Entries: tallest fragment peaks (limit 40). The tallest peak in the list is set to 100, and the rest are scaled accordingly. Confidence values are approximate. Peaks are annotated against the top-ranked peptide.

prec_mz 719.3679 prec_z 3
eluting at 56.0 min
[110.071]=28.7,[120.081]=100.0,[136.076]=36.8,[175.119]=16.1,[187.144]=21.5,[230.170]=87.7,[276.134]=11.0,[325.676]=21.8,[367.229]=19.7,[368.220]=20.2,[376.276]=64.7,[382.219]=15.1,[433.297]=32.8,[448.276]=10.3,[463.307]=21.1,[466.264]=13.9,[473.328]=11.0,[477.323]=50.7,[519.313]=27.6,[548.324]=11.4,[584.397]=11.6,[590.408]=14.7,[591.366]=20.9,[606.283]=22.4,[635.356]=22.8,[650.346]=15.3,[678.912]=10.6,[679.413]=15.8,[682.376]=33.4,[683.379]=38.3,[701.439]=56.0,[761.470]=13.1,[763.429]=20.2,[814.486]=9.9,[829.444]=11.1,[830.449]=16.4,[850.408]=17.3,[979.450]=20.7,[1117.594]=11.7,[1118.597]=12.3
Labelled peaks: 175.12 [y1 +R] | 606.28 [y5] | 850.41 [y7 +ML] | 979.45 [y8 +E] | 367.23 [b1 +[TMT6plex]-H] | 650.35 [b4 +PEG] | 325.68 [b4^2] | 763.43 [b5 +I] | 382.22 [b5^2] | 466.26 [b7-H2O^2] | 110.07 [H immonium] | 230.17 [whole tag]
Possible identities: {"[TMT6plex]-HPEGIVSEVEMLSSQER": "high, 90%"}
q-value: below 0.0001 | Protein: A-kinase anchor protein 12 (Akap12, Q9WTQ5) | Residues: 476-492 | Observed mass: 2155.082 Da | Stretches of unproven order: P2-G4, V6-V9, M11-L12, S13-E16

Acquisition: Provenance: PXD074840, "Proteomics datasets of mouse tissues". The analysed material came from Mus musculus. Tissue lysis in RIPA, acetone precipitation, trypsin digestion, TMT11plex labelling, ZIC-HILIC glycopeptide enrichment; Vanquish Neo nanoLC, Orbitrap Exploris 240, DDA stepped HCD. Experimental condition: strain: C57BL/6N; sex: male and female mixed in TMT set. Proteolysis: trypsin. Recorded with HCD fragmentation (instrument: Orbitrap Exploris 240).